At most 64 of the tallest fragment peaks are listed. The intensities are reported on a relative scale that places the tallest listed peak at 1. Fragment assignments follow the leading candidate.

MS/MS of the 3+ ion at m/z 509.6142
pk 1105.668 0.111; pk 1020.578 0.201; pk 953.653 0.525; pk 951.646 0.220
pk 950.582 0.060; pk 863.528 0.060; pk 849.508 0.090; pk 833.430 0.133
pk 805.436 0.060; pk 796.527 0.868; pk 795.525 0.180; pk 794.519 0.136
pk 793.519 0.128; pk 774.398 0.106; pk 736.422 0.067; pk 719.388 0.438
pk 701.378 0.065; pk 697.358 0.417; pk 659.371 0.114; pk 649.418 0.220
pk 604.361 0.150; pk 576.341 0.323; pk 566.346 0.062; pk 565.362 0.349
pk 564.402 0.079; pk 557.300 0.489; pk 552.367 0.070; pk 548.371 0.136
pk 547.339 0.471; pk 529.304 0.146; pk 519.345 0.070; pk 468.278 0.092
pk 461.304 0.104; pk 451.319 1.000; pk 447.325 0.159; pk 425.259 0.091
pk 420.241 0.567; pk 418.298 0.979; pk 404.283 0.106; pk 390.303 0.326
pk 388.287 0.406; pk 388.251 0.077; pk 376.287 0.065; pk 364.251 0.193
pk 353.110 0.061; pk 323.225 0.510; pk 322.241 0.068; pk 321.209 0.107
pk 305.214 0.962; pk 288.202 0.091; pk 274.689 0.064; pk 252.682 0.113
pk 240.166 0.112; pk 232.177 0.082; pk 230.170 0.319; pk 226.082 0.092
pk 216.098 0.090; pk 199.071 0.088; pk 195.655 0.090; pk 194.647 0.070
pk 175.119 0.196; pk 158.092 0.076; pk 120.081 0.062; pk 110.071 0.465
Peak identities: 451.319 -> y1 +K(+304.21) | 565.362 -> y2 +N | 418.298 -> b1 +(+304.21)-I | 547.339 -> b2 +E | 604.361 -> b3 +G | 719.388 -> b4 +D | 833.430 -> b5 +N | 701.378 -> b4-H2O | 390.303 -> a1 | 519.345 -> a2 | 805.436 -> a5 | 305.214 -> whole tag
Candidate: (+304.21)-IEGDNENK(+304.21)
Chance of being right: 99%
Modifications: a TMTpro tag on the N-terminus and a TMTpro tag on K8; Calculated mass: 1525.8233 Da; Error: -1.7 ppm; Share of listed intensity explained: 35%; Bonds covered: 7 of 7; Source protein: RNA-binding protein FXR1 (Fxr1, Q61584); Location: 318-325; Protein's organism: Mus musculus; Precursor neutral mass: 1525.821 Da; Residues whose order the peaks leave open: none

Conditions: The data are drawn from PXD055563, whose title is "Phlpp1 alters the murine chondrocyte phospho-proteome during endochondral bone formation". The sample derives from Mus musculus. Sample details: material: chondrocytes; extract: total protein (unenriched); fraction: 06. Proteins were cut into peptides with trypsin. Analysis was carried out on Orbitrap Fusion Lumos.